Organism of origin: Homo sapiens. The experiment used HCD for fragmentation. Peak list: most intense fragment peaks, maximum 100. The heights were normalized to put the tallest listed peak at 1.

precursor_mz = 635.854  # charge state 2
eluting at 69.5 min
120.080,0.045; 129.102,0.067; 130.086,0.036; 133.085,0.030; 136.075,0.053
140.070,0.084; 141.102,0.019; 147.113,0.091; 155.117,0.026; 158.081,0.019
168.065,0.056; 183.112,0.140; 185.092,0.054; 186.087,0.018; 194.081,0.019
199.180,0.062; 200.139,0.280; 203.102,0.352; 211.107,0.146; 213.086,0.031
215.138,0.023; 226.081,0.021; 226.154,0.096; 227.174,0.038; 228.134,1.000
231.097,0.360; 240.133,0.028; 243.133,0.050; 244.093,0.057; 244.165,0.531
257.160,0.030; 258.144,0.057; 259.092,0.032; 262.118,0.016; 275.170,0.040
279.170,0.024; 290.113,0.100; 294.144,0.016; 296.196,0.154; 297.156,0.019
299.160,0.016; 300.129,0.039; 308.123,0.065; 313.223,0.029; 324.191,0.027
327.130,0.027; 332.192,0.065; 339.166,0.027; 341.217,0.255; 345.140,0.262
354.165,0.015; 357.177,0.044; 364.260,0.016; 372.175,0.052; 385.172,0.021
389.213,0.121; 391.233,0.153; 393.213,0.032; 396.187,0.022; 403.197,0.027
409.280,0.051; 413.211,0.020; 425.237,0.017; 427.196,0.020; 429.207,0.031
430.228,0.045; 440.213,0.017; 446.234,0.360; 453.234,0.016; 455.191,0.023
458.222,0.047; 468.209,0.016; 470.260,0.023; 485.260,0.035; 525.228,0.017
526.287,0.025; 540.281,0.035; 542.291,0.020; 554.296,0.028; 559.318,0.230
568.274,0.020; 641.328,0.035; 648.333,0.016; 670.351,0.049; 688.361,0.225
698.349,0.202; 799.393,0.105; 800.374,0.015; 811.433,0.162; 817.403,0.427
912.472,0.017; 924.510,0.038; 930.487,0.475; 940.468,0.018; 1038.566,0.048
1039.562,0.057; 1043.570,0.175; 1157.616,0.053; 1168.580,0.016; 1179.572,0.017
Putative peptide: LNILEEIGGGQK (secure)
Molecular formula: C55H95N15O19
Theoretical neutral mass: 1269.6929 Da
Intensity explained: 59%
Protein match: Plastin-2 (LCP1, P13796)
Species: Homo sapiens
Precursor neutral mass: 1269.693 Da
Residues whose order the peaks leave open: none
Assigned peaks: 147.113 (y1) | 275.170 (y2) | 332.192 (y3) | 389.213 (y4) | 446.234 (y5) | 559.318 (y6) | 688.361 (y7) | 817.403 (y8) | 930.487 (y9) | 1043.570 (y10) | 1157.616 (y11) | 228.134 (b2) | 341.217 (b3) | 129.102 (y1-H2O) | 130.086 (y1-NH3) | 257.160 (y2-H2O) | 258.144 (y2-NH3) | 429.207 (y5-NH3) | 542.291 (y6-NH3) | 670.351 (y7-H2O) | 799.393 (y8-H2O) | 800.374 (y8-NH3) | 912.472 (y9-H2O) | 211.107 (b2-NH3) | 324.191 (b3-NH3) | 200.139 (a2) | 313.223 (a3) | 186.087 (GQ internal) | 199.180 (IL-CO internal) | 215.138 (LE-CO internal) | 227.174 (IL internal) | 231.097 (EE-CO internal) | 243.133 (LE internal) | 259.092 (EE internal) | 300.129 (GGGQ internal) | 354.165 (LEE-H2O internal) | 357.177 (EIGG internal) | 372.175 (LEE internal) | 470.260 (NILE internal) | 485.260 (ILEE internal)